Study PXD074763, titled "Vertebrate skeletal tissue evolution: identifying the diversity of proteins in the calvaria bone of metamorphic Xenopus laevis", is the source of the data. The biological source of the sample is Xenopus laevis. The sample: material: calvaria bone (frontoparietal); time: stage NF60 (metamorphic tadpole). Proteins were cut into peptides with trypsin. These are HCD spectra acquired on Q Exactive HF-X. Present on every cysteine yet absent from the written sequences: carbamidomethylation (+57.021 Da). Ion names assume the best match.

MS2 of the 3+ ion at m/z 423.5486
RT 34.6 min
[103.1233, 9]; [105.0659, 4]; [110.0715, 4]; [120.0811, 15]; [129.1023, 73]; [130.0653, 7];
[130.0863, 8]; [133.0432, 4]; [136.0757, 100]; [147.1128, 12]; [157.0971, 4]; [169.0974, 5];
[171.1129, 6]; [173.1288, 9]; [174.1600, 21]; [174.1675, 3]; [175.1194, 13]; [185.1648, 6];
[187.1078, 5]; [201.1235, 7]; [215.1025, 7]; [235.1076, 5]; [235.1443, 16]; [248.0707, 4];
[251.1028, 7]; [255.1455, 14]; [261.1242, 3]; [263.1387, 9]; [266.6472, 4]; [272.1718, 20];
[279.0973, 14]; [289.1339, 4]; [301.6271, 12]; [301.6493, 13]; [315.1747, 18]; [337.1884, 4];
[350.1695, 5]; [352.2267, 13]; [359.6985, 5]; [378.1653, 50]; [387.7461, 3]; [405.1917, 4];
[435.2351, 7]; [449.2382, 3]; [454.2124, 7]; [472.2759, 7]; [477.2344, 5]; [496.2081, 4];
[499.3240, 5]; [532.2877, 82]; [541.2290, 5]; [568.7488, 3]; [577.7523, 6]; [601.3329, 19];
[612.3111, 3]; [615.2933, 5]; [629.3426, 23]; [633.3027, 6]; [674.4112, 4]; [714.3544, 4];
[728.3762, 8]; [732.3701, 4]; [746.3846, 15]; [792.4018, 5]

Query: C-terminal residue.
It is arginine (R).

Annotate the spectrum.
175.1194 (y_1 +R), 272.1718 (y_2 +P), 435.2351 (y_3 +Y), 532.2877 (y_4 +P), 266.6472 (y_4^2), 629.3426 (y_5 +P), 315.1747 (y_5^2), 792.4018 (y_6 +Y), 215.1025 (b_2 +VD), 378.1653 (b_3 +Y), 477.2344 (b_4 +V), 255.1455 (y_2-NH3), 612.3111 (y_5-NH3), 187.1078 (a_2), 350.1695 (a_3), 449.2382 (a_4), 235.1443 (YV-CO internal), 251.1028 (DY-CO internal), 261.1242 (YP internal), 263.1387 (YV internal), 279.0973 (DY internal), 541.2290 (DYVY internal), 136.0757 (Imm-Y)

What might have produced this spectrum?
VDYVYPPYPR, 0.99

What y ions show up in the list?
y1, y2, y3, y4, y5 and y6.

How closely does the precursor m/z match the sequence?
The error is +0.2 ppm relative to the theoretical m/z of 423.5485.

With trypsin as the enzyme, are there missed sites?
Count: 0.